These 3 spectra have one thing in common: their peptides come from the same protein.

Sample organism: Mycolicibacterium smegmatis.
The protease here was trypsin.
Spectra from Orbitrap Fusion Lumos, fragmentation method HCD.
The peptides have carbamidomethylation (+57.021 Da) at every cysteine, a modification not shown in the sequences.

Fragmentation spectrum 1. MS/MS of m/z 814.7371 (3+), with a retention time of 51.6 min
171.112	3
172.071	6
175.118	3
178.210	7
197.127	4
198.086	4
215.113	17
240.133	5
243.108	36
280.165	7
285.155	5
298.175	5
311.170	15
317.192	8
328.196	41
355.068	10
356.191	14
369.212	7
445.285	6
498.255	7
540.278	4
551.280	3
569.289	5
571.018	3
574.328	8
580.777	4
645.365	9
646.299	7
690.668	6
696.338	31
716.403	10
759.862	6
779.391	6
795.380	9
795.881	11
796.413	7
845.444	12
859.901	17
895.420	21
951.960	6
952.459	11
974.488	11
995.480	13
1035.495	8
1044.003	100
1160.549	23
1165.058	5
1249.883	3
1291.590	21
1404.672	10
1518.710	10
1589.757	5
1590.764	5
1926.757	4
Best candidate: LGGGAPSLAEANLMDAEEAAEKAAR (99%)
Interpreted peaks: b2 at 171.112, int GGG at 172.071, y1 at 175.118, int GGGA at 243.108, int PSL-H2O at 280.165, b4 at 285.155, int PSL at 298.175, y3 at 317.192, a5 at 328.196, b5 at 356.191, int APSL at 369.212, y4 at 445.285, int PSLAE at 498.255, b7 at 540.278, int PSLAEA at 569.289, y5 at 574.328, y11++ at 580.777, y6 at 645.365, y12++ at 646.299, y7 at 716.403, y14++ at 759.862, y15++ at 795.380, y15++ M+1 at 795.881, y8 at 845.444, y16++ at 859.901, y17++ at 895.420, y18++ at 951.960, y18++ M+1 at 952.459, y9 at 974.488, y19++ at 995.480, y20-NH3++ at 1035.495, y20++ at 1044.003, y11 at 1160.549, y24++ at 1165.058, y12 at 1291.590, y13 at 1404.672, y14 at 1518.710, y15 at 1589.757, y15 M+1 at 1590.764

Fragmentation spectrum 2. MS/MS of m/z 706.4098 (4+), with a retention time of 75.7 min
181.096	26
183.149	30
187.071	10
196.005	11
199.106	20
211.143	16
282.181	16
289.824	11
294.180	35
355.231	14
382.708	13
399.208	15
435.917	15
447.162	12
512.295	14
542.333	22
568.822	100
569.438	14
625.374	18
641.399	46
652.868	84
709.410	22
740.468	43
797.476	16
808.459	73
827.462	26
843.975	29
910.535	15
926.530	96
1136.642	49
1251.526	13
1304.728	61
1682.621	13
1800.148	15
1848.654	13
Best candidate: VPIFIAVGEPIAPTLPAPELTALLHSR (99%)
Interpreted peaks: int PT-H2O at 181.096, int PI-CO at 183.149, int GE at 187.071, int PT at 199.106, int PI at 211.143, int PIA at 282.181, y3 at 399.208, y4 at 512.295, int PIFIA at 542.333, y10++ at 568.822, y5 at 625.374, b6 at 641.399, y12++ at 652.868, y13++ at 709.410, b7 at 740.468, y15++ at 808.459, y16++ at 843.975, y8 at 910.535, b9 at 926.530, y10 at 1136.642, y12 at 1304.728

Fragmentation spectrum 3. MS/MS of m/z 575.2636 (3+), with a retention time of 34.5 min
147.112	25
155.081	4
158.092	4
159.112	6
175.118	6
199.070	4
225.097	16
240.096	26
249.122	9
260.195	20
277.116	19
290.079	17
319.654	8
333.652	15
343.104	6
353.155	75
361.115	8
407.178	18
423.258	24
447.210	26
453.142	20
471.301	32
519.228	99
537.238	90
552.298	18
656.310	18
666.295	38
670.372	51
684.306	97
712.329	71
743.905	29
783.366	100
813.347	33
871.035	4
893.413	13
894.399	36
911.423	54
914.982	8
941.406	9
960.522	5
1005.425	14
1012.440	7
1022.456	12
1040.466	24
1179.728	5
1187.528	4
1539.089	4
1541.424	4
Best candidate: HSGAPSFEQACEYLK (99%)
Interpreted peaks: y1 at 147.112, b2 at 225.097, int FE-CO at 249.122, y2 at 260.195, int FE at 277.116, int CE at 290.079, b7-H2O++ at 333.652, int ACE-H2O at 343.104, b4 at 353.155, int ACE at 361.115, b8++ at 407.178, y3 at 423.258, y7-H2O++ at 447.210, int CEY at 453.142, b6-H2O at 519.228, b6 at 537.238, y4 at 552.298, a7 at 656.310, b7-H2O at 666.295, b7 at 684.306, y5 at 712.329, y6 at 783.366, b8 at 813.347, y7-H2O at 893.413, y7-NH3 at 894.399, y7 at 911.423, b9 at 941.406, b10 at 1012.440, y8-H2O at 1022.456, y8 at 1040.466, y9 at 1187.528

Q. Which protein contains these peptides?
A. Acyltransferase family protein (MSMEG_6409, A0R634).

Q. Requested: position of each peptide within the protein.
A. HSGAPSFEQACEYLK (94-108), VPIFIAVGEPIAPTLPAPELTALLHSR (170-196), LGGGAPSLAEANLMDAEEAAEKAAR (222-246).

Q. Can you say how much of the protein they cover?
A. Of 263 residues, they cover 67 (25%).